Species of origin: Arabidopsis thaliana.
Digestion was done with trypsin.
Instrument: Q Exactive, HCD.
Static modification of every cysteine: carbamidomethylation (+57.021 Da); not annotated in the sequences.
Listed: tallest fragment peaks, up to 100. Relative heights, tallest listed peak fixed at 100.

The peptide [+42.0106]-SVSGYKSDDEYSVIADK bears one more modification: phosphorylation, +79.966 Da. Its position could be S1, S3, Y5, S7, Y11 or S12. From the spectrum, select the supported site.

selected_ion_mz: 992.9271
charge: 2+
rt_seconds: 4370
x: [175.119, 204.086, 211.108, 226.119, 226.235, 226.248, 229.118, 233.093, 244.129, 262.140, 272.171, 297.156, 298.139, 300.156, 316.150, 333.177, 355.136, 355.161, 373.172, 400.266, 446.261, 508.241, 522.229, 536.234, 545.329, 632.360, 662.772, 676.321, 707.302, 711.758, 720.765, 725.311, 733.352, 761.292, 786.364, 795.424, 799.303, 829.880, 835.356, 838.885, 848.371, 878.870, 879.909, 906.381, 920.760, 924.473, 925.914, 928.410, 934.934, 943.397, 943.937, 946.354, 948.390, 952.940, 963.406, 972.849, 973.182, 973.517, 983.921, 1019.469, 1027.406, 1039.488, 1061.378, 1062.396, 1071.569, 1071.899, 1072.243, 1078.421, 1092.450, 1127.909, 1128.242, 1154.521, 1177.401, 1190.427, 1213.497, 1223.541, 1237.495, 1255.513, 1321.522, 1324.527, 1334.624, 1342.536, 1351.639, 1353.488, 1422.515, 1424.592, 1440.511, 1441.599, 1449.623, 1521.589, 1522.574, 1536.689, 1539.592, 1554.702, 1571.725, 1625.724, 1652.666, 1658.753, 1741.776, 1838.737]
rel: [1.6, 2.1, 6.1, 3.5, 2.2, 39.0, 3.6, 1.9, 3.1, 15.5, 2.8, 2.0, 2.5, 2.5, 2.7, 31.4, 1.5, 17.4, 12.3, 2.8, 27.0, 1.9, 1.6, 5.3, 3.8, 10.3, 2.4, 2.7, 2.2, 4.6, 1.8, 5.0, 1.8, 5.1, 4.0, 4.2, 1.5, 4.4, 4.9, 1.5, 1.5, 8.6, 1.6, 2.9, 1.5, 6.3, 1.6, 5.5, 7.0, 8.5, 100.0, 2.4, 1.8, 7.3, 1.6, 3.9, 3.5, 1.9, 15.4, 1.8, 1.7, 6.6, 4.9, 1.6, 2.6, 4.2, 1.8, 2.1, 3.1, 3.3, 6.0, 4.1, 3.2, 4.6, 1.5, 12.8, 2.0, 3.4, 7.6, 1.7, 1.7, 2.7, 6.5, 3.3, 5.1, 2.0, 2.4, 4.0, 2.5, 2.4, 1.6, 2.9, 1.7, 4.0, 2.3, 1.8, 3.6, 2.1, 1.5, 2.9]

There is a fit between b5 at 536.234, y12^2+ at 725.311 and y11 at 1321.522 and S7, and none between b5 at 536.234, y12^2+ at 725.311 and y11 at 1321.522 and Y5. Compatible with b4 at 373.172, b5 at 536.234 and y11 at 1321.522: S7. Not compatible: S3. Modification at S7 explains y8 at 924.473, y9 at 1039.488 and b9 at 1061.378; modification at Y11 does not. The modification is located at S7, i.e. [+42.0106]-SVSGYKS[+79.9663]DDEYSVIADK.

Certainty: 0.99
Ions assigned:
211.108	b2-H2O
229.118	b2
244.129	y2-H2O
262.140	y2
298.139	b3-H2O
300.156	int. IAD
316.150	b3
333.177	y3
355.161	b4-H2O
373.172	b4
446.261	y4
508.241	a5
536.234	b5
545.329	y5
632.360	y6
676.321	y12-H3PO4^2+
711.758	b12-H2O^2+
720.765	b12^2+
725.311	y12^2+
733.352	b7-H3PO4
761.292	b13-H2O^2+
786.364	y14-H3PO4^2+
795.424	y7
829.880	y15-H3PO4^2+
835.356	y14^2+
848.371	b8-H3PO4
878.870	y15^2+
924.473	y8
928.410	y16^2+
943.937	precursor-H3PO4^2+
946.354	b8
963.406	b9-H3PO4
983.921	precursor-H2O^2+
1039.488	y9
1061.378	b9
1092.450	b10-H3PO4
1154.521	y10
1190.427	b10
1223.541	y11-H3PO4
1255.513	b11-H3PO4
1321.522	y11
1342.536	b12-H3PO4
1351.639	y12-H3PO4
1353.488	b11
1422.515	b12-H2O
1440.511	b12
1441.599	b13-H3PO4
1449.623	y12
1521.589	b13-H2O
1522.574	b13-NH3
1539.592	b13
1554.702	b14-H3PO4
1571.725	y14-H3PO4
1625.724	b15-H3PO4
1652.666	b14
1658.753	y15-H3PO4
1838.737	b16